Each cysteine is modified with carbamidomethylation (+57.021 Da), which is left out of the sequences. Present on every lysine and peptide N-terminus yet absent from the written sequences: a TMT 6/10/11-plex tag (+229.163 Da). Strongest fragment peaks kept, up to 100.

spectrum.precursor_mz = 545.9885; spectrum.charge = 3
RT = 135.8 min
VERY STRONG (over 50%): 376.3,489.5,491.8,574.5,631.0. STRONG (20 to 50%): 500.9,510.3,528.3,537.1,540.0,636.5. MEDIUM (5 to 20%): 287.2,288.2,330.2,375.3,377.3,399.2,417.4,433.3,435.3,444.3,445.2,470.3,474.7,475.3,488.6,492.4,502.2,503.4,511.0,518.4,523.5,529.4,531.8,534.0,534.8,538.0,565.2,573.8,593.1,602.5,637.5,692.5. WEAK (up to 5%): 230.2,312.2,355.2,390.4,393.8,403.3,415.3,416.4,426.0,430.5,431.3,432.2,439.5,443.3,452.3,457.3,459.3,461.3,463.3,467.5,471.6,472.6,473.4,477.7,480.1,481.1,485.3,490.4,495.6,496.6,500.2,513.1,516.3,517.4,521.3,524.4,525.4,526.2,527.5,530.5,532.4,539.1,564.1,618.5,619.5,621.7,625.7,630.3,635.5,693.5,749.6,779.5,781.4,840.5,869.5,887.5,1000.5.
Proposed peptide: GPMEAATLFLK, probability 0.99
Elemental formula: C70[13C]8H128N14[15N]2O19S
Mass error: -2.1 ppm
Matched intensity: 52%
Bonds covered: 5 of 10
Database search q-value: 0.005
Species: Homo sapiens
Precursor neutral mass: 1634.944 Da
Peaks accounted for: {"287.2": "b1", "376.3": "y1", "377.3": "y1 iso1", "444.3": "b7 2+", "489.5": "y2", "490.4": "y2 iso1", "491.8": "b8-H2O 2+", "500.9": "b8 2+", "540.0": "precursor-H2O 3+", "574.5": "b9 2+", "631.0": "b10 2+", "636.5": "y3", "637.5": "y3 iso1", "749.6": "y4", "887.5": "b7", "1000.5": "b8"}

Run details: Species sampled: Homo sapiens. Digestion of the proteins employed trypsin. Mass spectrometer: Orbitrap Fusion Lumos. Fragmentation method: CID. Expect fragment mass errors of up to 0.5 m/z.